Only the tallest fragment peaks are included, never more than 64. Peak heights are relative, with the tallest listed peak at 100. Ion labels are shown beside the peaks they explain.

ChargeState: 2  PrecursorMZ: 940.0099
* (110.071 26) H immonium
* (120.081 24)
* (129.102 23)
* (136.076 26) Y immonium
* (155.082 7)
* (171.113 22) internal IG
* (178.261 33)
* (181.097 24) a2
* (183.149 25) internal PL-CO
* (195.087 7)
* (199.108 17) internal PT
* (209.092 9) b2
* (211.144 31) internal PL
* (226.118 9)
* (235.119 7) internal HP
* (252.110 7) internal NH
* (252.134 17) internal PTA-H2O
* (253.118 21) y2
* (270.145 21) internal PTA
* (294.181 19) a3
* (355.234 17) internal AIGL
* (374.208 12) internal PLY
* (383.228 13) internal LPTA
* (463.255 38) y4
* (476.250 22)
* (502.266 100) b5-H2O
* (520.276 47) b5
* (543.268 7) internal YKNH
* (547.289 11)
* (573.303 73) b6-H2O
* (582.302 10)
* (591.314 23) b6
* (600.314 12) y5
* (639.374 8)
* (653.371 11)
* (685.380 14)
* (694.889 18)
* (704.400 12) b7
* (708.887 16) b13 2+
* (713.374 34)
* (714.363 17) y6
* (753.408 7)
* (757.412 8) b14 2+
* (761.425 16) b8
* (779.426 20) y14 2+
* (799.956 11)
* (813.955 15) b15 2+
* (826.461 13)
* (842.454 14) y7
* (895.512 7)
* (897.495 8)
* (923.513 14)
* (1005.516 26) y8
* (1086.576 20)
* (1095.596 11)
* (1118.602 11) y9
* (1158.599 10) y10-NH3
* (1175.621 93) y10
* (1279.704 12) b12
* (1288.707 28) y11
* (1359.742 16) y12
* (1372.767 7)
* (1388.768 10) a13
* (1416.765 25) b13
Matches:
1. (pyro)-QPLPTAIGLYKNHPLYA | 0.99
Modified residues: cyclisation to pyroglutamate on the N-terminus; Formula: C90H135N21O23; Error: +0.7 ppm; Intensity explained: 75%; Backbone bonds with an ion: 13 of 16; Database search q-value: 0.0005; Order not fixed by the main ion series: Q1-P2, P4-T5, Y16-A17

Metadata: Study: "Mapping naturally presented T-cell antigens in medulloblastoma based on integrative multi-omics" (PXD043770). The sample analysed here came from Homo sapiens. Sample details: material: brain tumor tissue; clinical group: medulloblastoma; extract: HLA class II immunoprecipitation (Tü39 and L243). The workflow contained no protease digestion step. These are HCD spectra acquired on Orbitrap Fusion Lumos.